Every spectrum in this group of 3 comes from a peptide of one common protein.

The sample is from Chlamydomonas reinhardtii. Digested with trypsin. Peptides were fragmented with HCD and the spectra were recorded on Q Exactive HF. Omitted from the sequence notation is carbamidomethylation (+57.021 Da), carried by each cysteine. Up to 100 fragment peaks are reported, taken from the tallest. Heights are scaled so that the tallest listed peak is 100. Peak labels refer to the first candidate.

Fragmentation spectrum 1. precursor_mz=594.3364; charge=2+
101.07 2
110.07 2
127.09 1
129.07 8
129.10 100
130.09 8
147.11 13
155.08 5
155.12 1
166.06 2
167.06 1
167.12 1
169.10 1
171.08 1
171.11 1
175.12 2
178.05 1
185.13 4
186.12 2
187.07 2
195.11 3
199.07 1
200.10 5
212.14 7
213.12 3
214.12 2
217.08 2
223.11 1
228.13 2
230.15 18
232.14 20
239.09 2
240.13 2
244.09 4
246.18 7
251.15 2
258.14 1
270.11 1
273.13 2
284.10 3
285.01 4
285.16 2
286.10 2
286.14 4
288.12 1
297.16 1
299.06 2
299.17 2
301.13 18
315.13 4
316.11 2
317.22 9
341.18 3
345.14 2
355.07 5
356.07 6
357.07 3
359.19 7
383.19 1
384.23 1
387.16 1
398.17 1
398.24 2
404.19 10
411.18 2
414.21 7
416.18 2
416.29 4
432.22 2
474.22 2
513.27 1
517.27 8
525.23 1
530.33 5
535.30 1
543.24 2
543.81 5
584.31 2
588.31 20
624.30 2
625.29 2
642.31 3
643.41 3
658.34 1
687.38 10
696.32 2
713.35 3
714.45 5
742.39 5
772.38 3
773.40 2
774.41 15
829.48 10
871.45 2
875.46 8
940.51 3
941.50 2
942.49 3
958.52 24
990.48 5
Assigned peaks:
- 147.11: y1
- 246.18: y2
- 317.22: y3
- 416.29: y4
- 530.33: y5
- 643.41: y6
- 714.45: y7
- 829.48: y8
- 958.52: y9
- 543.81: y10^2+
- 230.15: b2
- 359.19: b3
- 474.22: b4
- 273.13: b5^2+
- 658.34: b6
- 772.38: b7
- 871.45: b8
- 942.49: b9
- 129.10: y1-H2O
- 130.09: y1-NH3
- 940.51: y9-H2O
- 535.30: y10-NH3^2+
- 212.14: b2-H2O
- 213.12: b2-NH3
- 341.18: b3-H2O
- 285.16: int(NVA)
- 299.17: int(ALN)
- 316.11: int(EDA)
- 384.23: int(NVAV)
- 398.24: int(ALNV)
Call: TKEDALNVAVK, very high

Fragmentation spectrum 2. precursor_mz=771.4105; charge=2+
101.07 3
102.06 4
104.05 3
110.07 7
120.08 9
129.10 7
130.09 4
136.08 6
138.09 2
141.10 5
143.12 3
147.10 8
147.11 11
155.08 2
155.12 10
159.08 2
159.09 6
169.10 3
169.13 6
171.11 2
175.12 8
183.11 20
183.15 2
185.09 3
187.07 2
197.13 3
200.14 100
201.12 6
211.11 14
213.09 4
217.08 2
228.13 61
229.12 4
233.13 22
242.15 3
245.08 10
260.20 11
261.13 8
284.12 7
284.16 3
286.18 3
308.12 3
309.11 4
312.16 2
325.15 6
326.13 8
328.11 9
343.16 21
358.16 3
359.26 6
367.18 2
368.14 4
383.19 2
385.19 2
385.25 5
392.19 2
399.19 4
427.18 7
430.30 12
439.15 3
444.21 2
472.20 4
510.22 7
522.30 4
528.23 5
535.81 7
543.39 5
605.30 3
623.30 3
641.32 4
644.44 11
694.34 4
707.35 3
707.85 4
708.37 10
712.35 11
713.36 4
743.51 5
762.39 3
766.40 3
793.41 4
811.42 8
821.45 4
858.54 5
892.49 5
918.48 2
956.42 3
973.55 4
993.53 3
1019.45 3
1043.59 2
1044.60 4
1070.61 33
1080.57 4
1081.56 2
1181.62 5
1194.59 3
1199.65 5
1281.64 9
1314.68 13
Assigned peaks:
- 147.11: y1
- 260.20: y2
- 359.26: y3
- 430.30: y4
- 543.39: y5
- 644.44: y6
- 743.51: y7
- 858.54: y8
- 973.55: y9
- 1070.61: y10
- 535.81: y10^2+
- 1199.65: y11
- 1314.68: y12
- 228.13: b2
- 343.16: b3
- 472.20: b4
- 129.10: y1-H2O
- 130.09: y1-NH3
- 211.11: b2-NH3
- 325.15: b3-H2O
- 326.13: b3-NH3
- 200.14: a2
- 444.21: a4
- 762.39: parent-H2O^2+
- 143.12: int(AV-CO)
- 171.11: int(AV)
- 183.11: int(VT-H2O)
- 185.09: int(PD-CO)
- 201.12: int(VT)
- 213.09: int(PD)
- 217.08: int(DE-CO)
- 229.12: int(LD)
- 245.08: int(DE)
- 286.18: int(TLA)
- 328.11: int(PDD)
- 358.16: int(LDE)
- 385.25: int(VTLA)
- 427.18: int(PDDV)
- 528.23: int(PDDVT)
- 641.32: int(PDDVTL)
- 102.06: immonium E
Call: NLDEPDDVTLAVIK, very high

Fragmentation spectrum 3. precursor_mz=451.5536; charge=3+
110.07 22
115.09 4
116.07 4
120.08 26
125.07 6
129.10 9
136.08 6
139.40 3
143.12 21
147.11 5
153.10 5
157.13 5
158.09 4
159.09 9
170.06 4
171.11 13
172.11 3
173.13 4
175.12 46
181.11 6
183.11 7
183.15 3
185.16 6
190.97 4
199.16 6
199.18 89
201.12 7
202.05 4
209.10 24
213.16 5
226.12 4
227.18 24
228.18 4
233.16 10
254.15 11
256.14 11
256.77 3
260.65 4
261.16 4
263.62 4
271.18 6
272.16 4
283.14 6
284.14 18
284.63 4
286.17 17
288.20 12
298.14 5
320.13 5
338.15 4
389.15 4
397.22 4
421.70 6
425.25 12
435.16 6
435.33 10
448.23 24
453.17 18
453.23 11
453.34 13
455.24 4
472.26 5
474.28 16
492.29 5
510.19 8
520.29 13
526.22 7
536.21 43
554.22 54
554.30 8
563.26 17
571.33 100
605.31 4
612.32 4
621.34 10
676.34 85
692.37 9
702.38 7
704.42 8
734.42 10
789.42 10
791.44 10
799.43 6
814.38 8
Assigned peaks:
- 175.12: y1
- 288.20: y2
- 474.28: y3
- 571.33: y4
- 286.17: y4^2+
- 702.38: y5
- 799.43: y6
- 209.10: b2
- 338.15: b3
- 453.17: b4
- 554.22: b5
- 158.09: y1-NH3
- 271.18: y2-NH3
- 554.30: y4-NH3
- 320.13: b3-H2O
- 536.21: b5-H2O
- 181.11: a2
- 526.22: a5
- 397.22: int(PWL)
- 110.07: immonium H
- 159.09: immonium W
Call: HAEDTPMPWLR, very high

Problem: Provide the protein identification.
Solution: Radial spoke protein 17 (RSP17, Q27YT8).

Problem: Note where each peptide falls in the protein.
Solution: HAEDTPMPWLR (39-49), TKEDALNVAVK (339-349), NLDEPDDVTLAVIK (685-698).

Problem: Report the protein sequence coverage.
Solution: A total of 36 of 926 residues (4%).